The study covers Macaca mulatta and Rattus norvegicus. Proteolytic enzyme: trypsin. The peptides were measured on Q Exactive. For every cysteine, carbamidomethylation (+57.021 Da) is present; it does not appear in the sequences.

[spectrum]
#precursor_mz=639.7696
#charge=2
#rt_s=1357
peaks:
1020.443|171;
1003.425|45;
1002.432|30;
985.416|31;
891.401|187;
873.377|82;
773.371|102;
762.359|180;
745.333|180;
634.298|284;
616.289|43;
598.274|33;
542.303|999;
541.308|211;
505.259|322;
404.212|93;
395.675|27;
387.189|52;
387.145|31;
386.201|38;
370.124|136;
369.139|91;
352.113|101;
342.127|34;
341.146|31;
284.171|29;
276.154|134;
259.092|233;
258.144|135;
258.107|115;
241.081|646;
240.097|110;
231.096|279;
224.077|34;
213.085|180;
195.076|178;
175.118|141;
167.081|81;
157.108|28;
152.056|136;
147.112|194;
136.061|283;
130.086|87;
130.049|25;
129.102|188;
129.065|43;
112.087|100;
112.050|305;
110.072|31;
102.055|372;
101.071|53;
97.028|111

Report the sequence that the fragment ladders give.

Precursor: m/z 639.7696; charge: 2+; neutral mass: 1277.525 Da.

y ions in order from the C-terminus, measured from water plus a proton (19.018):
y1 147.112: +128.094 = K
y2 276.154: +129.042 = E
y3 404.212: +128.058 = Q
y4 505.259: +101.047 = T
y5 634.298: +129.039 = E
y6 762.359: +128.061 = Q
y7 891.401: +129.042 = E
y8 1020.443: +129.042 = E
Remaining mass between the last y ion and MH+: 258.09 = tentatively E + E

Partial sequence: {258.09}EEQETQEK.

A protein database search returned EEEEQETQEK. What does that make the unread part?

258.09 = EE (calculated 258.085)
Calculated mass 1277.526 Da; observed 1277.525 Da.

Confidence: almost certain
Peak annotations:
| m/z | ion |
|---|---|
| 241.081 | b2-H2O |
| 102.055 | a1 |
| 505.259 | y4 |
| 634.298 | y5 |
| 231.096 | a2 |
| 259.092 | b2 |
| 147.112 | y1 |
| 129.102 | y1-H2O |
| 891.401 | y7 |
| 745.333 | y6-NH3 |
| 762.359 | y6 |
| 1020.443 | y8 |
| 370.124 | b3-H2O |
| 258.144 | y2-H2O |
| 276.154 | y2 |
| 258.107 | int. EQ |
| 240.097 | int. EQ-H2O |
| 404.212 | y3 |
| 130.086 | y1-NH3 |
| 101.071 | immonium Q |
| 387.189 | y3-NH3 |
| 1003.425 | y8-NH3 |
| 616.289 | y5-H2O |
| 386.201 | y3-H2O |
| 1002.432 | y8-H2O |